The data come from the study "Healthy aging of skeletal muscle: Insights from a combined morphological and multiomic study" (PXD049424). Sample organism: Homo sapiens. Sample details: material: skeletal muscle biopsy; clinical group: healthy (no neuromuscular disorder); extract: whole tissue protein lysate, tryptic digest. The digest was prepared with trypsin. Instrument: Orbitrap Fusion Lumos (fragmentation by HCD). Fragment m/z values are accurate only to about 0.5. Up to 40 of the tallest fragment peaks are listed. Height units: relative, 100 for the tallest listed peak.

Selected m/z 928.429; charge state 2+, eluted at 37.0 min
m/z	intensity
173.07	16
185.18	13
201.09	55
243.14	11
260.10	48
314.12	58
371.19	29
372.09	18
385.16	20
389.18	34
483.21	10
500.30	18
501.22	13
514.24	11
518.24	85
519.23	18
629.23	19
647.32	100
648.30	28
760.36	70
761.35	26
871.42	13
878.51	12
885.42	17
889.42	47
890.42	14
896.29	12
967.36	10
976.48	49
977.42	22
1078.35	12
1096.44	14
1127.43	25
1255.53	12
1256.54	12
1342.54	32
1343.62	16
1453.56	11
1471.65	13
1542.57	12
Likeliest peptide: AELAESKC[Trioxidation]SELEEELK (prob. 90%)
Formula: C75H126N18O34S
Calculated monoisotopic mass: 1854.8405 Da
Explained intensity: 91%
Cleavages seen: 13 of 15
Stretches of unproven order: A1-E2, L15-K16
Fragment ions:
260.10 y2
389.18 y3
518.24 y4
647.32 y5
760.36 y6
889.42 y7
976.48 y8
1127.43 y9
1255.53 y10
1342.54 y11
1471.65 y12
1542.57 y13
201.09 b2
314.12 b3
385.16 b4
514.24 b5
967.36 b9
1096.44 b10
243.14 y2-17
371.19 y3-18
500.30 y4-18
629.23 y5-18
871.42 y7-18
1453.56 y12-18
1078.35 b10-18
173.07 a2
519.23 y4+i
648.30 y5+i
761.35 y6+i
890.42 y7+i
977.42 y8+i
1256.54 y10+i
1343.62 y11+i